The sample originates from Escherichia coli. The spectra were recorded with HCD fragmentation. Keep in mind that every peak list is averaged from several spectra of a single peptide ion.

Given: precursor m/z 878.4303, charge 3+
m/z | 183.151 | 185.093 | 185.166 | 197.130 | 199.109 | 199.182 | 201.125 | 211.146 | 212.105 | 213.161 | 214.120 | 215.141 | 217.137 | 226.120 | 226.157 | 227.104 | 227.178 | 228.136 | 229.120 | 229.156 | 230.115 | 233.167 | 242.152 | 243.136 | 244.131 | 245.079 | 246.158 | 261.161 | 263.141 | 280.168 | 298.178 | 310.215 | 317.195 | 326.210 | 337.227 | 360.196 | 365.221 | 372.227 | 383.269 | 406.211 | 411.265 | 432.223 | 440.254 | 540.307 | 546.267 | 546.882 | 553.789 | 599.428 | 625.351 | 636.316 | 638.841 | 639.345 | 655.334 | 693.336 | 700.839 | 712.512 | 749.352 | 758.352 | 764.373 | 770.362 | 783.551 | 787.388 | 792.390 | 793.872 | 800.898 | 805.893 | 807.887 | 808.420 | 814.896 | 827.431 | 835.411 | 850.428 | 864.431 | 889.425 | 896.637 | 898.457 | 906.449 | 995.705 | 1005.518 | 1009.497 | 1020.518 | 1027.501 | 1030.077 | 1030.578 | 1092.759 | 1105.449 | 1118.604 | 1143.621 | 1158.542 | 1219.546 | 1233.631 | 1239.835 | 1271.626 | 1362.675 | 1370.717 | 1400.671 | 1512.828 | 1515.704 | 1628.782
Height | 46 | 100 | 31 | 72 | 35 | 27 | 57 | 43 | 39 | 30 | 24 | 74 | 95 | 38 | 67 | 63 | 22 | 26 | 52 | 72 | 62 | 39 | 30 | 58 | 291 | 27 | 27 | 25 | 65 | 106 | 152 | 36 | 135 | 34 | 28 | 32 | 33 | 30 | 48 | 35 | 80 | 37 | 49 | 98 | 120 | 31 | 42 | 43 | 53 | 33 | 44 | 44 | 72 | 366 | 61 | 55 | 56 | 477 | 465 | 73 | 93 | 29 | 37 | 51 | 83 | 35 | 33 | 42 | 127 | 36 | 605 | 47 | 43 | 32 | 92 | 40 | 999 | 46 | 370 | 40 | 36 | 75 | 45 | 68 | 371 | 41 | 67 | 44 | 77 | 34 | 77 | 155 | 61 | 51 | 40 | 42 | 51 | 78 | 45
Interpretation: PSLLEDDKEMLEDLVAAAFNDAAR
P(correct): 0.99
Runners-up: -
Mods: none
Molecular formula: C113H181N29O41S
Theoretical neutral mass: 2632.2690 Da
Bond coverage: 21 of 23
Stretches of unproven order: P1-S2, A23-R24
Ion assignments: y9 906.449, y8 835.411, b13^2 758.352, y7 764.373, y10 1005.518, y6 693.336, internal-DK 244.131, b3 298.178, y3 317.195, b14^2 814.896, y5 546.267, b3-18 280.168, b2 185.093, b5 540.307, b4 411.265, b13 1515.704, b10 1158.542, y12 1233.631, b9 1027.501, internal-LE-28 215.141, b7 770.362, b6 655.334, y11 1118.604, b11 1271.626, b12^2 700.839, internal-LE 243.136, internal-SL 201.125, b13-18^2 749.352, internal-DL 229.120, y13 1362.675, a4 383.269, b14 1628.782, b15^2 864.431, b12 1400.671, b9-18 1009.497, b8 898.457, y4 432.223, b14-18^2 805.893, b11^2 636.316, y9-17 889.425, internal-LV-28 185.166, internal-LV 213.161, internal-VAA 242.152, internal-LL-28 199.182, y2 246.158, internal-ED 245.079, internal-AAA 214.120, internal-LL 227.178